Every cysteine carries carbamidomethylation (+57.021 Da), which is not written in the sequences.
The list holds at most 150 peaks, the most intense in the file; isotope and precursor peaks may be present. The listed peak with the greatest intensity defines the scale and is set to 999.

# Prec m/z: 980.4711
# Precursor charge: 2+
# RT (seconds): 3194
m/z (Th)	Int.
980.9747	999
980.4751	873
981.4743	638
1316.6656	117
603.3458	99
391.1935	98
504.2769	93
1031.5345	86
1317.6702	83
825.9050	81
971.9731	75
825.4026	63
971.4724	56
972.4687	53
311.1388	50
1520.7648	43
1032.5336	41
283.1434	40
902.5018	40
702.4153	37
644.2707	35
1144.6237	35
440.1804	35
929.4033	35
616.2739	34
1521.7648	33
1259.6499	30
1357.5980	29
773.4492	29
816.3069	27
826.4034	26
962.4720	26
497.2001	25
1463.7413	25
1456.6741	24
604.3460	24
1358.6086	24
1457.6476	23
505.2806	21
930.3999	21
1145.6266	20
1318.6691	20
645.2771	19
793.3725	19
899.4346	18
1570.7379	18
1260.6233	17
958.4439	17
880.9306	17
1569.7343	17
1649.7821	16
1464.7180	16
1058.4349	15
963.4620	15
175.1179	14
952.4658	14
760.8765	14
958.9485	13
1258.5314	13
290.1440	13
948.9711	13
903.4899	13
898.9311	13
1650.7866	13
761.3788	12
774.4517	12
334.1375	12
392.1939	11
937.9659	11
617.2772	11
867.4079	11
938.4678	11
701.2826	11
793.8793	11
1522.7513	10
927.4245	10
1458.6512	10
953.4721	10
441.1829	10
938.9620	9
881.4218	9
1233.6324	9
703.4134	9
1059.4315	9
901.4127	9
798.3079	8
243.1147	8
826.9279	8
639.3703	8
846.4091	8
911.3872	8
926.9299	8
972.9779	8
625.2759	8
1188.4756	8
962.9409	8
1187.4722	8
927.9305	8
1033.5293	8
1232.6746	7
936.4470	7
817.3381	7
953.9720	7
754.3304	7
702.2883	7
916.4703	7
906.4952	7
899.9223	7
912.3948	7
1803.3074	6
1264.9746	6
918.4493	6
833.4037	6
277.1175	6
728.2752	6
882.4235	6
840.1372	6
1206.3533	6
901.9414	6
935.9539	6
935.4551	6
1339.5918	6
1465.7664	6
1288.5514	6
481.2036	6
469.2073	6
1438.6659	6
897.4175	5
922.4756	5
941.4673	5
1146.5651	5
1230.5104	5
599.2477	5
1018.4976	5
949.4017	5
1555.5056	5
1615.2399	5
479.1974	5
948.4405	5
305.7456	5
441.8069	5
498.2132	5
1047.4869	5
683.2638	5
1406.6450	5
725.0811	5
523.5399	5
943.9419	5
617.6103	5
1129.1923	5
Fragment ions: 175.1179 is y1, 277.1175 is internal FE, 283.1434 is a2, 290.1440 is y2, 311.1388 is b2, 334.1375 is internal FEG, 391.1935 is y3, 392.1939 is y3 M+1, 440.1804 is b3, 441.1829 is b3 M+1, 469.2073 is a4, 479.1974 is b4-H2O, 481.2036 is internal FEGF, 497.2001 is b4, 504.2769 is y4, 505.2806 is y4 M+1, 603.3458 is y5, 604.3460 is y5 M+1, 616.2739 is a5, 617.2772 is a5 M+1, 644.2707 is b5, 645.2771 is b5 M+1, 701.2826 is b6, 702.2883 is b6 M+1, 702.4153 is y6, 703.4134 is y6 M+1, 760.8765 is y14²⁺, 761.3788 is y14²⁺ M+1, 773.4492 is y7, 774.4517 is y7 M+1, 798.3079 is b7-H2O, 816.3069 is b7, 825.4026 is y15²⁺, 825.9050 is y15²⁺ M+1, 826.4034 is y15²⁺ M+2, 898.9311 is y16²⁺, 899.4346 is y16²⁺ M+1, 901.4127 is a8, 902.5018 is y8, 911.3872 is b8-H2O, 912.3948 is b8-H2O M+1, 929.4033 is b8, 930.3999 is b8 M+1, 971.4724 is parent-H2O²⁺, 971.9731 is parent-NH3²⁺, 972.4687 is parent-NH3²⁺ M+1, 972.9779 is parent-NH3²⁺ M+2, 980.4751 is parent²⁺, 980.9747 is parent²⁺ M+1, 981.4743 is parent²⁺ M+2, 1031.5345 is y9, 1032.5336 is y9 M+1, 1033.5293 is y9 M+2, 1058.4349 is b9, 1059.4315 is b9 M+1, 1144.6237 is y10, 1145.6266 is y10 M+1, 1187.4722 is b10, 1188.4756 is b10 M+1, 1258.5314 is b11, 1259.6499 is y11, 1316.6656 is y12, 1317.6702 is y12 M+1, 1318.6691 is y12 M+2, 1339.5918 is b12-H2O, 1357.5980 is b12, 1358.6086 is b12 M+1, 1438.6659 is b13-H2O, 1456.6741 is b13, 1463.7413 is y13, 1520.7648 is y14, 1521.7648 is y14 M+1, 1569.7343 is b14, 1570.7379 is b14 M+1, 1649.7821 is y15, 1650.7866 is y15 M+1
Leading candidate: YFEGFGDIEEAVVITDR
Confidence: 0.99
Modifications: none
Matched intensity: 88%
Cleavages seen: 16 of 16
Order not fixed by the main ion series: none

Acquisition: Sample conditions: run type: standard. Fragmentation method: HCD. Sample: chemically synthesised peptides.